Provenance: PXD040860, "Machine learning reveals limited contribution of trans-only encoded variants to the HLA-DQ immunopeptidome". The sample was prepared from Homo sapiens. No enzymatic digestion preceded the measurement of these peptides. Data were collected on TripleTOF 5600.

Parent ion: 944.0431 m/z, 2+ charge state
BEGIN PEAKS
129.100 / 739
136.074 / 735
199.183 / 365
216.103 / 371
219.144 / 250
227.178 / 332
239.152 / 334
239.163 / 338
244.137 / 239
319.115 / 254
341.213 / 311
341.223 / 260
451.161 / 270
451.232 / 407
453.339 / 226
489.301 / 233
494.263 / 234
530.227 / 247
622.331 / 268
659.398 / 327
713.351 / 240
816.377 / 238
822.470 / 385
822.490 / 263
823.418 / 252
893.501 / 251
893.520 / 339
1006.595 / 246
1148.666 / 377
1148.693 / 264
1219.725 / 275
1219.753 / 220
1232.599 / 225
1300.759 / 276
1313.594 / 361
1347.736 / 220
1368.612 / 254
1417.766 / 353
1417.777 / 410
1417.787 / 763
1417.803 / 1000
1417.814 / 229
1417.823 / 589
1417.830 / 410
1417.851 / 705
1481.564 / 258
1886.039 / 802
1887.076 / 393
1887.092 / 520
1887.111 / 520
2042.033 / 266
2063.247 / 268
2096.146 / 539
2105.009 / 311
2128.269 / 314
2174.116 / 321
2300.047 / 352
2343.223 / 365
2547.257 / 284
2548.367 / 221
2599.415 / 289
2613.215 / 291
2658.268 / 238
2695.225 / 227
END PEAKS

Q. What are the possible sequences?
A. IINEPTAAAIAYGLDKKV - near certain, 99%

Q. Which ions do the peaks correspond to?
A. [(489.301, "y4"), (659.398, "y6"), (822.470, "y7"), (893.501, "y8"), (1006.595, "y9"), (1148.666, "y11"), (1219.725, "y12"), (1417.803, "y14"), (227.178, "b2"), (341.223, "b3"), (199.183, "a2"), (136.074, "Imm-Y")]

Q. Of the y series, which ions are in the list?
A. y4, y6, y7, y8, y9, y11, y12 and y14.